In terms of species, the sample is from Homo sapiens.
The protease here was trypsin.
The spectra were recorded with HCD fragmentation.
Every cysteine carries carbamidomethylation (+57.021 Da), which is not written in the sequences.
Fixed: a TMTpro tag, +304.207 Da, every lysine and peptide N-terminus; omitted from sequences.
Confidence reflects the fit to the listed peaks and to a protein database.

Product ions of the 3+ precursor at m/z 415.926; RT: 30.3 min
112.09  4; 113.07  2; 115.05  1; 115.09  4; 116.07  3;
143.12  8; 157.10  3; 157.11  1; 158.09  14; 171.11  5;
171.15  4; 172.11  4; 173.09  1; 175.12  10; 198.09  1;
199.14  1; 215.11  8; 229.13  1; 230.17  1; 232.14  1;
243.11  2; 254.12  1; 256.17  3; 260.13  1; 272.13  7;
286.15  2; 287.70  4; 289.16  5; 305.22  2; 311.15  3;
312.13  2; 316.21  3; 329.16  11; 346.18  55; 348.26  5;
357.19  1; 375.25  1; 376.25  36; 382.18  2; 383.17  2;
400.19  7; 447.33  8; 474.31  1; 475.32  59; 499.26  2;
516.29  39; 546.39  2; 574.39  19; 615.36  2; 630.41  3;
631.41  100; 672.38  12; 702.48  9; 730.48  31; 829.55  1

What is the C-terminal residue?
Arginine, written R.

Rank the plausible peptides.
AVVGVVAGGGR
Conf.: 99%

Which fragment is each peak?
175.12 [y1+], 232.14 [y2+], 289.16 [y3+], 346.18 [y4+], 516.29 [y6+], 615.36 [y7+], 672.38 [y8+], 376.25 [b1+], 475.32 [b2+], 574.39 [b3+], 631.41 [b4+], 730.48 [b5+], 829.55 [b6+], 157.11 [y1-H2O+], 158.09 [y1-NH3+], 215.11 [y2-NH3+], 272.13 [y3-NH3+], 329.16 [y4-NH3+], 400.19 [y5-NH3+], 499.26 [y6-NH3+], 348.26 [a1+], 447.33 [a2+], 546.39 [a3+], 702.48 [a5+], 115.05 [int(GG)], 143.12 [int(VA-CO)], 157.10 [int(VG)], 171.11 [int(VA)], 171.15 [int(VV-CO)], 199.14 [int(VV)], 243.11 [int(AGGG)], 256.17 [int(VVG)], 112.09 [immonium R-NH3], 305.22 [intact tag]